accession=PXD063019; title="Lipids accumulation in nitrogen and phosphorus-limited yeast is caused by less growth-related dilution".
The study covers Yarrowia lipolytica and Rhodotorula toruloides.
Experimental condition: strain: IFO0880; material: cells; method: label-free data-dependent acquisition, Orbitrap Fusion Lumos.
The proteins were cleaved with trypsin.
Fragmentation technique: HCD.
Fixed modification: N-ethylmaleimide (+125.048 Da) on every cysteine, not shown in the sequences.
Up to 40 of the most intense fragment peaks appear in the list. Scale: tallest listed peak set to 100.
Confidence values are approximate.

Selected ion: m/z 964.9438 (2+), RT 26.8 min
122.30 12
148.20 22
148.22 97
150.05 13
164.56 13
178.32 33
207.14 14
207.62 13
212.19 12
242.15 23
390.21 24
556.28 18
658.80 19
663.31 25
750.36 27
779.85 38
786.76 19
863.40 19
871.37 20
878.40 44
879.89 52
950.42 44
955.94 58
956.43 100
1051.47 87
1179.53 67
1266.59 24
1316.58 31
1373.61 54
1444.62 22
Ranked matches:
  AVAENAGHQTSAESWGTGR 99%
Modifications: none; Chemical formula: C79H121N27O30; Explained intensity: 74%; Bonds covered: 11 of 18; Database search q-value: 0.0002; Observed mass: 1927.873 Da; Order not shown by the fragments: A1-V2, N5-A6, A12-E13, S14-W15, G16-R19
Identified fragments:
prec-NH3^2	956.43
y10	1051.47
y11	1179.53
prec-H2O^2	955.94
y13	1373.61
y17^2	879.89
y9	950.42
b9	878.40
y15^2	779.85
y12	1316.58
b8	750.36
y6	663.31
y4	390.21
b13	1266.59
b3	242.15
y17-NH3^2	871.37
y8	863.40
y12^2	658.80
b6	556.28